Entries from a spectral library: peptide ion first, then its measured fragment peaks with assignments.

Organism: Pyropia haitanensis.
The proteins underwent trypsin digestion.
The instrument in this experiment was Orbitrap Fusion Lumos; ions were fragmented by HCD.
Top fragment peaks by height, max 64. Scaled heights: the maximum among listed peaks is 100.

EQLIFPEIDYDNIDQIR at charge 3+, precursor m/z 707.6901
171.113 27
175.119 16 y1
178.229 42
199.108 16
199.181 6
200.139 15
227.102 15
228.134 8
229.123 6
234.146 6
240.097 8 b2-H2O
258.108 11 b2
340.190 5 int(PEI)
353.185 19 b3-H2O
371.194 15 b3
374.175 8 int(FPE)
416.264 18 y3
455.214 9 int(PEID)
466.264 15 b4-H2O
484.273 7 b4
531.289 23 y4
601.861 6
631.349 10 b5
636.296 7
641.651 18
644.357 8
674.001 29
674.336 39
674.662 18
687.370 7
699.322 11
701.675 7 parent-H2O 3+
758.423 25 y6
803.396 10
804.391 11
806.357 7
815.422 10
873.442 25 y7
877.932 15
878.417 10
897.924 20
898.402 12
913.456 16
913.973 11
914.428 10
928.502 11
930.483 12
953.480 13 b8-NH3
961.972 100
1036.521 18 y8
1037.507 13
1072.474 10
1122.521 9
1134.521 10 y9-NH3
1151.546 29 y9
1152.565 18
1170.514 9
1185.638 15
1186.656 18
1264.614 10 y10
Confidence: almost certain, 99%

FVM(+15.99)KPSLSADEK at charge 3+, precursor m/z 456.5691
120.062 5
120.080 100 imm. F
129.102 38 y1-H2O
130.086 6 y1-NH3
136.076 3
145.099 4
147.113 12 y1
157.096 4
166.086 12
175.120 6
178.239 18
184.108 9
212.140 23
219.149 63 a2
230.115 5
240.133 5
246.513 4
258.144 22 y2-H2O
276.148 29
277.157 5
319.108 4
349.166 7
375.180 5
391.182 9 y3
423.715 5 y8 2+
462.222 9 y4
501.281 7
529.775 6
535.261 5
549.257 23 y5
561.277 6 y10 2+
561.778 7 y10 2+ 13C
571.273 13 int(PSLSAD)
578.810 5
614.347 9
662.326 7 y6
749.365 11 y7
758.431 15
782.405 6
846.423 80 y8
974.525 12 y9
Confidence: almost certain, 99%